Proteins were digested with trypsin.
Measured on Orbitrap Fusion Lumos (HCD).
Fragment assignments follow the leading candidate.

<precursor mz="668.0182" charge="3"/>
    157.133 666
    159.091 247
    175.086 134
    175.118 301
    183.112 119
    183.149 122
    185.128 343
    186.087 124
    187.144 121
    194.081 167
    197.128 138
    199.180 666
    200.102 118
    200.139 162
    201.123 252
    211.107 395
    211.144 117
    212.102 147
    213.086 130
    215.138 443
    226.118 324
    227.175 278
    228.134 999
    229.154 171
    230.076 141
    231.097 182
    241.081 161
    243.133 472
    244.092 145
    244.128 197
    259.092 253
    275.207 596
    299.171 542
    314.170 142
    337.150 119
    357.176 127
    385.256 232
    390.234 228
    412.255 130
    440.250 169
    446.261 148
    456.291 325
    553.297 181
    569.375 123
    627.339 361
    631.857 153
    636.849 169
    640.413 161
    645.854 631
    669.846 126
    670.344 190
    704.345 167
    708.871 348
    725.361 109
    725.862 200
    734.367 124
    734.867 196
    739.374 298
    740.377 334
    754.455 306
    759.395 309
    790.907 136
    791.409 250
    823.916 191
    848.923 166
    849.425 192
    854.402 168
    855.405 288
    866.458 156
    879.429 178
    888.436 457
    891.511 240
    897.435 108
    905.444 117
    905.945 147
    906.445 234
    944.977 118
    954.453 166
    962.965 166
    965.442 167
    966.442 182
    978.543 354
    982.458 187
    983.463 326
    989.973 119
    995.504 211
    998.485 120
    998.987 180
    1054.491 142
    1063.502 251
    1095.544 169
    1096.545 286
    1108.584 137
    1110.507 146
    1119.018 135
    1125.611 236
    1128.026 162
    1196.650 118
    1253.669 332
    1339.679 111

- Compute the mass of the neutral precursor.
  Applying (m/z − 1.00728) × 3 yields 2001.033 Da.

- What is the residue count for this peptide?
  18 residues long.

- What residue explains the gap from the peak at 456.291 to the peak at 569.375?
  The residue matching the gap of 113.084 is leucine or isoleucine (L/I), residue mass 113.084.

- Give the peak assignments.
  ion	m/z
y1 +R	175.118
y3 +PL	385.256
y4 +A	456.291
y5 +I	569.375
y6 +A	640.413
y7 +N	754.455
y8 +H	891.511
y8++	446.261
y9 +S	978.543
y10 +F	1125.611
y11 +A	1196.650
y12 +G	1253.669
y12++	627.339
y13++ +Y	708.871
y14++ +T	759.395
y15++ +E	823.916
y16++ +E	888.436
y17++ +L	944.977
b2 +IL	227.175
y10-NH3	1108.584
y16-H2O++	879.429
b16-H2O++	848.923
b17-NH3++	905.945
a2	199.180
b16-H2O++ isotope	849.425
b17-NH3++ isotope	906.445

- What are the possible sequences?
  1) ILEETYGAFSHNAIAPLR: high
Probably co-isolated: VQALEEANNDLENKIQDWYDKK/4 at m/z 666.58, with b2 228.134, y2 275.207, b3 299.171, y3 390.234, b4 412.255, y4 553.297, y5 739.374, y6 854.402, y7 982.458, y8 1095.544